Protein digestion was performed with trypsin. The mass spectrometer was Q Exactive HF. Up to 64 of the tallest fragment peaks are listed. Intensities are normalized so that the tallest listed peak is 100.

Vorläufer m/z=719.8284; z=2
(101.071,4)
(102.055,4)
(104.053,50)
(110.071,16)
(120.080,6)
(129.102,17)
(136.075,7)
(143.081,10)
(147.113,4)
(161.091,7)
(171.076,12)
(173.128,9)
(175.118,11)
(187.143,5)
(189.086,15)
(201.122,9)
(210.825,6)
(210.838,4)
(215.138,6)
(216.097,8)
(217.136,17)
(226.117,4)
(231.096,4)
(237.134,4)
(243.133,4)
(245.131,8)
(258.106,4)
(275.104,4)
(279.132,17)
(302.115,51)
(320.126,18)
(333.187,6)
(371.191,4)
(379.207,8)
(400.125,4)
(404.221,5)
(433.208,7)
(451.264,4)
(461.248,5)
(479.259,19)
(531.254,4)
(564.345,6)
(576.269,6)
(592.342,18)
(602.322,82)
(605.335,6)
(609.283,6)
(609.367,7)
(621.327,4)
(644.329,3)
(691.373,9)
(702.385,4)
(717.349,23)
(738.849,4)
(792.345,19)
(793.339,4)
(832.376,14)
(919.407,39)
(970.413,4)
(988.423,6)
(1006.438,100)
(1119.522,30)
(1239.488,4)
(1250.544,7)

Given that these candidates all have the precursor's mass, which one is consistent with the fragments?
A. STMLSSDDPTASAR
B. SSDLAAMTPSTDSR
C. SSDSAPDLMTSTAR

A, STMLSSDDPTASAR. Compare the matched b and y ions: 12 for A, 1 for B and 1 for C.

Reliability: 99%
Assignments:
104.053 → immonium M
161.091 → a2
171.076 → b2-18
173.128 → internal LS-28
175.118 → y1
189.086 → b2
201.122 → internal LS
217.136 → internal ML-28
245.131 → internal ML
302.115 → b3-18
320.126 → b3
333.187 → y3
404.221 → y4
433.208 → b4
602.322 → y6
717.349 → y7
832.376 → y8
919.407 → y9
988.423 → y10-18
1006.438 → y10
1119.522 → y11